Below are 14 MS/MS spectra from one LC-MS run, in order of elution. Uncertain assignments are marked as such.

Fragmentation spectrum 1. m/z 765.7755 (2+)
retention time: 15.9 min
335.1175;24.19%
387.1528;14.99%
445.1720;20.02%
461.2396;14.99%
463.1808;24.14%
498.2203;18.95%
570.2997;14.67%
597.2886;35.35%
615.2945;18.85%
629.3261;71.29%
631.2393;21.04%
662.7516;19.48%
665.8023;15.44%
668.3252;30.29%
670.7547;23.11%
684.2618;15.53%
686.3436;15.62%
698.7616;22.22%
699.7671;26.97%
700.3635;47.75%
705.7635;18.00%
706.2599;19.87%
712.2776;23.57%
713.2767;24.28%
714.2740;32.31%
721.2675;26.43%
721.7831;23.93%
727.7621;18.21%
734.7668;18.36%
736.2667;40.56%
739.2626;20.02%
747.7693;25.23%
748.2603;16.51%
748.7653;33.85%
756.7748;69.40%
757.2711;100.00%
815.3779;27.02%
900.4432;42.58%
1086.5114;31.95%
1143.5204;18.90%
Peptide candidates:
- EKEEVAEEAQSGGD, carrying an iron(III) ion in place of three protons (+52.911 Da) at an undetermined site [40%]
Explained peaks: 335.12: y4, 445.17: y5-H2O, 463.18: y5, 498.22: b4-H2O, 597.29: b5-H2O, 615.29: b5, 668.33: b6-H2O, 670.75: b12++, 686.34: b6, 756.77: prec-H2O++, 757.27: prec-NH3++, 815.38: b7

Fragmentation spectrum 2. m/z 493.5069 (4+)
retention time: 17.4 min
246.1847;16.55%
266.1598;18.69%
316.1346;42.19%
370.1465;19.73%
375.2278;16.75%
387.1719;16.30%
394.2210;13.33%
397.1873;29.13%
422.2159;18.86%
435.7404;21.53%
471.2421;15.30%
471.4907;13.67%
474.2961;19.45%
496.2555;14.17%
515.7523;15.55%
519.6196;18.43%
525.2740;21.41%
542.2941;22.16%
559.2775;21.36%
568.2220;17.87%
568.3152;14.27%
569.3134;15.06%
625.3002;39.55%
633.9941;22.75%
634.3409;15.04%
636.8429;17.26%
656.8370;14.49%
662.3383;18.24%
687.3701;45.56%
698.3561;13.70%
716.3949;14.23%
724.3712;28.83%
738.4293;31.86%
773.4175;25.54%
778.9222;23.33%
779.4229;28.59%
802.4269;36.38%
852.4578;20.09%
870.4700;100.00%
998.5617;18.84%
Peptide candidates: none found

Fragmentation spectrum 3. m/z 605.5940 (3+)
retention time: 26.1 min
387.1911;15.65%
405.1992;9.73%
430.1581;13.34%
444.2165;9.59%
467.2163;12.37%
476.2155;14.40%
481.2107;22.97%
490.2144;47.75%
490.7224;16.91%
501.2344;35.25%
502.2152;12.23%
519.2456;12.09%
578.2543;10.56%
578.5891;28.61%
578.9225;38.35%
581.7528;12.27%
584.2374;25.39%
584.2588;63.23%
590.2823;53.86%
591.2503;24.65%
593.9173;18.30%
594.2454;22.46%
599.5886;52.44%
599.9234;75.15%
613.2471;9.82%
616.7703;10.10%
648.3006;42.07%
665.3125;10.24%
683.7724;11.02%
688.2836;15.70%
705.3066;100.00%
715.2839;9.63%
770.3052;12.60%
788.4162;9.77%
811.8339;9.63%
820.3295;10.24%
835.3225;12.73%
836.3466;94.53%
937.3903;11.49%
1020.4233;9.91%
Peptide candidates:
- KQEDFM(ox)T(-h2o)TMDANEEK [75%]
- KQEDFM(ox)TT(-h2o)MDANEEK [15%]
Explained peaks (best match): 387.19: y3-H2O, 405.20: y3, 430.16: int. DANE, 481.21: b8-H2O++, 490.21: b8++, 501.23: b4, 502.22: y4-NH3, 519.25: y4, 584.24: y10++, 584.26: prec-CH4SO+++, 590.28: y5, 599.59: prec-H2O+++, 599.92: prec-NH3+++, 613.25: b10++, 648.30: b5, 688.28: y6-NH3, 705.31: y6, 715.28: y12++, 770.31: b13++, 835.32: y14-NH3++, 836.35: y7, 937.39: y8, 1020.42: y9

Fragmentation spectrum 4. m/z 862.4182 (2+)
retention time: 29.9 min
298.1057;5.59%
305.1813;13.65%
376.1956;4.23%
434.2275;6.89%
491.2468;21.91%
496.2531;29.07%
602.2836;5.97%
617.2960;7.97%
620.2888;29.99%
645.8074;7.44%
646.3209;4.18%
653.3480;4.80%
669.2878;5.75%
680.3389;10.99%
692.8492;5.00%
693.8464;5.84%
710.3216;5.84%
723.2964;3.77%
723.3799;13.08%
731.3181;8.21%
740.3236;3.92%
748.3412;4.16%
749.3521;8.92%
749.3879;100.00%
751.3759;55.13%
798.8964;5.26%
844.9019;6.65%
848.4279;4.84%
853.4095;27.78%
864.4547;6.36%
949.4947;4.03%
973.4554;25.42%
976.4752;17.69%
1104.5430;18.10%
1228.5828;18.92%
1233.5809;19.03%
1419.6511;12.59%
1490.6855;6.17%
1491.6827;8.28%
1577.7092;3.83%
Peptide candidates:
- (pyro)-EDLRPSAPQQEGEASK [65%]
Explained peaks: 305.18: y3, 434.23: y4, 491.25: y5, 496.25: b4, 602.28: y6-H2O, 617.30: b11++, 620.29: y6, 645.81: b12++, 669.29: int. PQQEGE, 680.34: b6, 692.85: y13++, 710.32: b13++, 723.38: a7, 731.32: y7-NH3, 748.34: y7, 749.39: y14++, 751.38: b7, 848.43: b8, 853.41: prec-H2O++, 973.46: y9, 976.48: b9, 1104.54: b10, 1228.58: y12, 1233.58: b11, 1419.65: b13, 1490.69: b14, 1491.68: b14 13C, 1577.71: b15

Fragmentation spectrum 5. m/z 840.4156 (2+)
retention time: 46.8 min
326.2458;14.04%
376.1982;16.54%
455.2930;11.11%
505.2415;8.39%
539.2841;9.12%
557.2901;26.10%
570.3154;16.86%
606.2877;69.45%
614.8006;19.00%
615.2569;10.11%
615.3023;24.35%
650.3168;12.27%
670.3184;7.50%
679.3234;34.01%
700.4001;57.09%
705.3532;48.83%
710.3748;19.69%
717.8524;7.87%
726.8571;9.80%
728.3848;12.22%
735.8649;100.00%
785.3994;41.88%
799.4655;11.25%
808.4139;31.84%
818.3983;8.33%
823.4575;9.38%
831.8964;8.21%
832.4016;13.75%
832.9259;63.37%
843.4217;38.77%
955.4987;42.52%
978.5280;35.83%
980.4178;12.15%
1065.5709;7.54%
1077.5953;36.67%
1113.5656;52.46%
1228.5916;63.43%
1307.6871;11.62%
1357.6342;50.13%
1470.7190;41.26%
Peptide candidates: no reliable match

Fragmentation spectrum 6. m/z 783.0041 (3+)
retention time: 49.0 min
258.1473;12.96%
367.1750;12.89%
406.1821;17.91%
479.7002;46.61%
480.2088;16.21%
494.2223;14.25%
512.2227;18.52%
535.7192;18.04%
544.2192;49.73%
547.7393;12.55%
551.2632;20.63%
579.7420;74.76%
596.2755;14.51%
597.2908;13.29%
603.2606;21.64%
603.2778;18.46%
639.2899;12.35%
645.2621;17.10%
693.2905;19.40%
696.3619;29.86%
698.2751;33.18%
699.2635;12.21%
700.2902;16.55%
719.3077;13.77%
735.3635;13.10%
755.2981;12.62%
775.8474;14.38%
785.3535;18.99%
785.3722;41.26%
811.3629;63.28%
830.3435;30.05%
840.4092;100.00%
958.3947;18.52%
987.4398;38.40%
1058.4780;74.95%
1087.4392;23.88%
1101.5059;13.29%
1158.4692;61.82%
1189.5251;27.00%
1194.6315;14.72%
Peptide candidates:
- AS(fo)SHSTDLMEAMAM(ox)GSVEASYK [10%]
- ASS(fo)HSTDLMEAMAM(ox)GSVEASYK [10%]
- ASSHS(fo)TDLMEAMAM(ox)GSVEASYK [10%]
Explained peaks (best match): 479.70: b9++, 494.22: y9++, 544.22: b10++, 579.74: b11++, 597.29: y5, 645.26: b12++, 696.36: y6, 840.41: y8, 958.39: b9, 987.44: y9, 1058.48: y10, 1087.44: b10, 1158.47: b11, 1189.53: y11

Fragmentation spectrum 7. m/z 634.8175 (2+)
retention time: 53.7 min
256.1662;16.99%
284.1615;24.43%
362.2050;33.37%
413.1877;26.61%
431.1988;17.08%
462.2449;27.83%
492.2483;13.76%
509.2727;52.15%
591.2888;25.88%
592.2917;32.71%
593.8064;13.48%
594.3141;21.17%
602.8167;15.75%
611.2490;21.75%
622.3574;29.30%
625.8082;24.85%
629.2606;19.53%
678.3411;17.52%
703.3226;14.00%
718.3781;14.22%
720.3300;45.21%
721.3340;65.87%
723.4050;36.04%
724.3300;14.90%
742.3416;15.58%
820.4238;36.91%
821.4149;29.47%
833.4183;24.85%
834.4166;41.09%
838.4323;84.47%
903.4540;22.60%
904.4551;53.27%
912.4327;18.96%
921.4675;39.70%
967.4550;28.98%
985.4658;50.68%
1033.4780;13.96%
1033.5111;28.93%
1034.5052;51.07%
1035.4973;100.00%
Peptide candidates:
- ST(-h2o)LM(ox)DTLFNTK [55%]
- S(-h2o)TLM(ox)DTLFNTK [30%]
Explained peaks (best match): 256.17: a3, 284.16: b3, 362.21: y3, 413.19: b4-H2O, 431.20: b4, 492.25: y4-NH3, 509.27: y4, 602.82: prec-CH4SO++, 622.36: y5, 625.81: prec-H2O++, 629.26: b6-H2O, 723.41: y6, 742.34: b7-H2O, 820.42: y7-H2O, 838.43: y7, 921.47: y8-CH4SO, 967.46: y8-H2O, 985.47: y8

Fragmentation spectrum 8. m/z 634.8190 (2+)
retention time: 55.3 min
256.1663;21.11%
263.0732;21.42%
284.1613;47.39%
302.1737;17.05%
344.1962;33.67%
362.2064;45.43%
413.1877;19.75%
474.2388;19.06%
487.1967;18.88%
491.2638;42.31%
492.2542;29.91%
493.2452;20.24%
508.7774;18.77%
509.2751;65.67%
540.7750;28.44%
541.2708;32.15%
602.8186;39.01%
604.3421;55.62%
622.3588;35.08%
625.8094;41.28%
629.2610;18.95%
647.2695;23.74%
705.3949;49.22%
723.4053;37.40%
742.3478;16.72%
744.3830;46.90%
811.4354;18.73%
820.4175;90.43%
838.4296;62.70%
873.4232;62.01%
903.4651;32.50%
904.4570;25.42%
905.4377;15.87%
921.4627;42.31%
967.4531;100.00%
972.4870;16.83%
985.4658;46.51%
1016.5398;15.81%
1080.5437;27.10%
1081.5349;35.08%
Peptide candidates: unidentified

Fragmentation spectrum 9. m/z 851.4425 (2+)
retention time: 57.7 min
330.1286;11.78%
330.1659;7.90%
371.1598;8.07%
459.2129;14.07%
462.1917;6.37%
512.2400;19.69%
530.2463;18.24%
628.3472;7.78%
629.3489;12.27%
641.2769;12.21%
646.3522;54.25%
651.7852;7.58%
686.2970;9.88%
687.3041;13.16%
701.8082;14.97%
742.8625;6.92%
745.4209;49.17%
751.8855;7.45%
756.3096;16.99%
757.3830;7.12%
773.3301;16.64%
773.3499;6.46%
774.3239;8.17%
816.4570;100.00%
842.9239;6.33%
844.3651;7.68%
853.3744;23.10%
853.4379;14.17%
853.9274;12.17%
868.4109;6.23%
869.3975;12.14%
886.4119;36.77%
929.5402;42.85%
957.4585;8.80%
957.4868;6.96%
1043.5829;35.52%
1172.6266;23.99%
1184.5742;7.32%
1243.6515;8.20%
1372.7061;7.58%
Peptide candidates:
- TVEEAENIAVTS(fo)GVVR [60%]
- TVEEAENIAVT(fo)SGVVR [25%]
Explained peaks (best match): 330.13: int. EEA, 330.17: b3, 459.21: b4, 512.24: b5-H2O, 530.25: b5, 628.35: y6-H2O, 641.28: b6-H2O, 646.35: y6, 742.86: y14-NH3++, 745.42: y7, 756.31: b7-NH3, 773.33: b7, 816.46: y8, 842.92: prec-NH3++, 868.41: b8-H2O, 886.41: b8, 929.54: y9, 957.46: b9, 1043.58: y10, 1172.63: y11, 1372.71: y13

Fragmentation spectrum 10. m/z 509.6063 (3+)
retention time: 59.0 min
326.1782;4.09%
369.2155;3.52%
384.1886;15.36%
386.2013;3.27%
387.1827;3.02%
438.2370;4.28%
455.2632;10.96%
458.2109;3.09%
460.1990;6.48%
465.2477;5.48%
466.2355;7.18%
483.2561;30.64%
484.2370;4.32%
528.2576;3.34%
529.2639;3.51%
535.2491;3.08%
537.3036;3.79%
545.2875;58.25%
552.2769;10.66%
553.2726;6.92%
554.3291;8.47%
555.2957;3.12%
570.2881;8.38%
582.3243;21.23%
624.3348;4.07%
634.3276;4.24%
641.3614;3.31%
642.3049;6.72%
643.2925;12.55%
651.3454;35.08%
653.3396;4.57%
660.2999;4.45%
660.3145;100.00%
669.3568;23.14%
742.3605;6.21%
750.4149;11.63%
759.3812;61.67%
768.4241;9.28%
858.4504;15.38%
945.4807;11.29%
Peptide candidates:
- VPTANVSVVDLT(-h2o)C(pam)R [85%]
Modified residues: dehydration on T12 and propionamide on C13
Calculated mass: 1525.7923 Da
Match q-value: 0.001
Explained peaks: 369.22: b4, 384.19: int. PTAN, 386.20: int. TANV, 455.26: a5, 465.25: b5-H2O, 483.26: b5, 528.26: y4-NH3, 545.29: y4, 554.33: a6, 570.29: int. PTANVS, 582.32: b6, 641.36: a7, 642.30: y5-H2O, 643.29: y5-NH3, 651.35: b7-H2O, 660.31: y5, 669.36: b7, 742.36: y6-NH3, 750.41: b8-H2O, 759.38: y6, 768.42: b8, 858.45: y7, 945.48: y8

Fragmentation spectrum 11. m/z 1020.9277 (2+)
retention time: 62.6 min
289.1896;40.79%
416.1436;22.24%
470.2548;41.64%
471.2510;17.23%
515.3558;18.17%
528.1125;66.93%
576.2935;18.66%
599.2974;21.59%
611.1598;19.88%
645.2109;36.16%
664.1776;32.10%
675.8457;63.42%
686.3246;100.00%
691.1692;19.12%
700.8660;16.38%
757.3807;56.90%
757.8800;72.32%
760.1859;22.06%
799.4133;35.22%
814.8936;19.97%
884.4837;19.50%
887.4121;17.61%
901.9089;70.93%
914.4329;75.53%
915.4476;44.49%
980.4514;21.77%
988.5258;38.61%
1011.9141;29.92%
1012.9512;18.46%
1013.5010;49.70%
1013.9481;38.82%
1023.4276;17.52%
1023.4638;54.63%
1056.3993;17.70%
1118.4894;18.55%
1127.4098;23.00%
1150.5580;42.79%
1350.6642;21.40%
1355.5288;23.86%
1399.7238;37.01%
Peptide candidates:
- SC(triox)C(pam)DYSLHVDISEWHK [90%]
Modified residues: trioxidation on C2 and propionamide on C3
Calculated mass: 2039.8353 Da
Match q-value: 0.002
Explained peaks: 470.25: y3, 528.11: b4, 599.30: y4, 675.85: y11++, 686.32: y5, 691.17: b5, 757.38: y12++, 757.88: y12++ 13C, 760.19: b6-H2O, 799.41: y6, 814.89: y13++, 901.91: y14++, 914.43: y7, 1011.91: prec-H2O++, 1013.50: y8, 1127.41: b9, 1150.56: y9, 1350.66: y11, 1355.53: b11

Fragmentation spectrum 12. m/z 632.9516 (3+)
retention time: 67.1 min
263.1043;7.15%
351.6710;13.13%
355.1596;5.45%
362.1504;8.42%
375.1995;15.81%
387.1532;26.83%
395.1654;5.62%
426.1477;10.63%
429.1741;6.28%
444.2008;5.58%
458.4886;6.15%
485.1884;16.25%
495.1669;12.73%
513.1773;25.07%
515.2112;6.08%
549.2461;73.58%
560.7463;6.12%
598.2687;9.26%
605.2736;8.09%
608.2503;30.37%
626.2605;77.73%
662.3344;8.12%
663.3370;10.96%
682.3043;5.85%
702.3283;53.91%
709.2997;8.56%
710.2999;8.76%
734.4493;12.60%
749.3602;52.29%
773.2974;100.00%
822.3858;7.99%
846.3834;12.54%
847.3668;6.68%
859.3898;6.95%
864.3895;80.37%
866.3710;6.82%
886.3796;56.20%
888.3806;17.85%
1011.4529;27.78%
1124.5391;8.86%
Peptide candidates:
- (fo)-MHESLM(ox)LFDSIC(pam)NNK [90%]
Modified residues: formylation on the N-terminus, oxidation on M6 and propionamide on C12
Calculated mass: 1895.8216 Da
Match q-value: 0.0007
Explained peaks: 263.10: int. FD, 375.20: y3, 387.15: b6++, 426.15: b3, 495.17: b4-H2O, 513.18: b4, 549.25: y4, 598.27: a5, 608.25: b5-H2O, 626.26: b5, 662.33: y5, 709.30: b6-CH4SO, 749.36: y6, 773.30: b6, 822.39: b7-CH4SO, 846.38: y7-H2O, 847.37: y7-NH3, 864.39: y7, 886.38: b7, 1011.45: y8, 1124.54: y9

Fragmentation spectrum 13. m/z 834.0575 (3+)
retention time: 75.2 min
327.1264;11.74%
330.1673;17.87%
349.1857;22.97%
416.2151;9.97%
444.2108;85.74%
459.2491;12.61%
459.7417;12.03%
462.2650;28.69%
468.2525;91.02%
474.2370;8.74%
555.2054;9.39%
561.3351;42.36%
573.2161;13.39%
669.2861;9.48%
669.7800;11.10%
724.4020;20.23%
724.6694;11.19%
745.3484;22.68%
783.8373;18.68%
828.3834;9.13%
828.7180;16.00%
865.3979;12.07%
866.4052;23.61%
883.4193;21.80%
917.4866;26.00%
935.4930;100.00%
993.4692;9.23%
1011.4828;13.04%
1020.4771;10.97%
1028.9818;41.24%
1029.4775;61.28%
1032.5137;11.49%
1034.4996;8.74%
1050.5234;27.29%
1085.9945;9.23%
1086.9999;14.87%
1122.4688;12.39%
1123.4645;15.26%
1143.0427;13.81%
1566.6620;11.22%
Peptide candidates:
- TDLNPDNLQGGD(-h2o)DLDPNYVLSSR [20%]
- TDLNPDNLQGGDD(-h2o)LDPNYVLSSR [20%]
Explained peaks (best match): 330.17: b3, 349.19: y3, 416.22: a4, 444.21: b4, 459.25: y8-H2O++, 459.74: y8-NH3++, 462.27: y4, 468.25: y8++, 474.24: int. PNYV, 561.34: y5, 724.40: y6, 745.35: y14++, 828.38: prec-NH3+++, 828.72: prec-NH3+++ 13C, 865.40: b8-H2O, 866.41: b8-NH3, 883.42: b8, 917.49: y8-H2O, 935.49: y8, 993.47: b9-H2O, 1011.48: b9, 1020.48: y19-NH3++, 1028.98: y19++, 1029.48: y19++ 13C, 1032.51: y9-H2O, 1050.52: y9, 1085.99: y20++

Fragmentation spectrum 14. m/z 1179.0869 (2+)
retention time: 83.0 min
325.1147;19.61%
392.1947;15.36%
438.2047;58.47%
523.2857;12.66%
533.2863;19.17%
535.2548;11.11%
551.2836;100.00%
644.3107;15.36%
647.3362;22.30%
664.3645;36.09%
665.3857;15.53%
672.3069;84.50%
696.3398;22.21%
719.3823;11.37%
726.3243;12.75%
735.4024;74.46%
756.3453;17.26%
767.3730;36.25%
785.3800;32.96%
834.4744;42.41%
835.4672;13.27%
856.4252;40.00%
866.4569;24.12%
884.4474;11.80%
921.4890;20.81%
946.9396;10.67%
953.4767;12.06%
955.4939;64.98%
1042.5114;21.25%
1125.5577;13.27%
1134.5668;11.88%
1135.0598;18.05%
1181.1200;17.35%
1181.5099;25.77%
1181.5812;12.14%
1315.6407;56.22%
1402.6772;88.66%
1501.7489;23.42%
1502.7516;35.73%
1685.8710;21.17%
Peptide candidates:
- (fo)-ENC(pam)LILAVSPANSDLANSDALK [35%]
Explained peaks: 533.29: y5, 644.31: a5, 647.34: y6, 672.31: b5, 767.37: b6-H2O, 785.38: b6, 856.43: b7, 955.49: b8, 1042.51: b9, 1315.64: y13, 1402.68: y14, 1501.75: y15, 1502.75: y15 13C, 1685.87: y17

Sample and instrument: Species of origin: Homo sapiens. Sample details: material: cerebral cortex; clinical group: chronic traumatic encephalopathy; extract: sarkosyl-insoluble fraction. enzyme=trypsin. Which instrument? timsTOF Pro.